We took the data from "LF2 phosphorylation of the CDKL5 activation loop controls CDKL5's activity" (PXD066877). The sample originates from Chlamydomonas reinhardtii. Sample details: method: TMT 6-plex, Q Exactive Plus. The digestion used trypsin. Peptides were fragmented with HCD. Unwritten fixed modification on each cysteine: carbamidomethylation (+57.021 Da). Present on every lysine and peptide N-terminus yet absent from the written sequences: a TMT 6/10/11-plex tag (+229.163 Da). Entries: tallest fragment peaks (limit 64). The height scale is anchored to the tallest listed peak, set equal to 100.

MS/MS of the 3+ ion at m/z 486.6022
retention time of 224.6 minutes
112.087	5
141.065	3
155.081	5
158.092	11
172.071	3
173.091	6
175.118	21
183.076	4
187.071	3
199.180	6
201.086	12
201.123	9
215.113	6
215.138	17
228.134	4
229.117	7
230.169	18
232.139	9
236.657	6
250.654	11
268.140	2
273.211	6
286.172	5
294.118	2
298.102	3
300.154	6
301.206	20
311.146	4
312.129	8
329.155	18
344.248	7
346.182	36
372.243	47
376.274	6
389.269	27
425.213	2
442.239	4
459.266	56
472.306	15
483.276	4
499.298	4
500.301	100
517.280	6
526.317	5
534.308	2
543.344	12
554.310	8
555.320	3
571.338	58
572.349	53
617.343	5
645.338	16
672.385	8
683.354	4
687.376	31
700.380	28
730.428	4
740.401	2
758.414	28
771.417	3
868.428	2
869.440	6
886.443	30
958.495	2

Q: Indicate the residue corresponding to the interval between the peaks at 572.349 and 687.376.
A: The match is aspartate (D): gap 115.027, residue mass 115.027.

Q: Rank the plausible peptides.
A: AAQAEADLINGR
Est. probability: 0.99
Other contenders: nothing close

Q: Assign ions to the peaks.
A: {"500.301": "b3", "571.338": "b4", "459.266": "y4", "572.349": "y5", "372.243": "b2", "346.182": "y3", "687.376": "y6", "886.443": "b7", "758.414": "y7", "700.380": "b5", "175.118": "y1", "301.206": "b1", "329.155": "y3-NH3", "230.169": "tag ion", "472.306": "a3", "543.344": "a4", "201.086": "int AE", "158.092": "y1-NH3", "232.139": "y2", "201.123": "int DL-CO", "554.310": "b4-NH3", "672.385": "a5", "344.248": "a2", "229.117": "int DL", "869.440": "y8-H2O", "215.113": "y2-NH3", "300.154": "int ADL", "173.091": "int AE-CO", "273.211": "a1", "112.087": "immonium R-NH3", "483.276": "b3-NH3", "183.076": "int AE-H2O", "228.134": "int IN", "683.354": "b5-NH3", "442.239": "y4-NH3", "771.417": "b6", "187.071": "int AD", "172.071": "int NG", "555.320": "y5-NH3", "868.428": "b7-H2O", "740.401": "y7-H2O", "958.495": "y9"}

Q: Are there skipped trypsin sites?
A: No, none.

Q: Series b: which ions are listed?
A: b1, b2, b3, b4, b5, b6 and b7.

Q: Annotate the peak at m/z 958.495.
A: The ion at m/z 958.495 is y9, corresponding to the last 9 residues (AEADLINGR), charge 1+.

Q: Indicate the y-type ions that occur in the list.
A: y1, y2, y3, y4, y5, y6, y7 and y9.